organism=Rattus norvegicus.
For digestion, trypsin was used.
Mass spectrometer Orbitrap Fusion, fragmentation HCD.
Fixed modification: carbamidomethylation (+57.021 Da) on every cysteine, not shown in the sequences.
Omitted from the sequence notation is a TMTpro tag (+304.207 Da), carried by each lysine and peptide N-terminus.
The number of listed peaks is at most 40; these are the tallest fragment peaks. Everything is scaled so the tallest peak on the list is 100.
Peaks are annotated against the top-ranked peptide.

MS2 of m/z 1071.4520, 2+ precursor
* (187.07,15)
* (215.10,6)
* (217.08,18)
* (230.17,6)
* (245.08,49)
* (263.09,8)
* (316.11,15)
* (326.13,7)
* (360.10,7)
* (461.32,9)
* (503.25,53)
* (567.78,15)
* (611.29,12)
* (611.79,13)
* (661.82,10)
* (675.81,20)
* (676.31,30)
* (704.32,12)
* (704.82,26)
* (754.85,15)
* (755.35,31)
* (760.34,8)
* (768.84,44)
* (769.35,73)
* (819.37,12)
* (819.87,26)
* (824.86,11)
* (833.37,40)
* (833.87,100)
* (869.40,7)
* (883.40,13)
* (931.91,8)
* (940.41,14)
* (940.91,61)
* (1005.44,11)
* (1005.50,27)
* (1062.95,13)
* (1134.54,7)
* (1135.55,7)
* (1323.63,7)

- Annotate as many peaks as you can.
  263.09: y2, 461.32: b1, 1005.50: b9, 503.25: b9^2, 1134.54: b10, 567.78: b10^2, 611.29: b11^2, 675.81: b12^2, 704.32: b13^2, 768.84: b14^2, 833.37: b15^2, 940.41: b17^2, 245.08: y2-H2O, 360.10: y3-H2O, 1062.95: prec-NH3^2, 187.07: internal EG, 215.10: internal VD, 217.08: internal ES, 316.11: internal EGE, 611.79: b11^2 13C, 676.31: b12^2 13C, 769.35: b14^2 13C, 1135.55: b10 13C

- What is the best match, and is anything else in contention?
  RGGGSGGGDESEGEEVDED (confidence 0.99)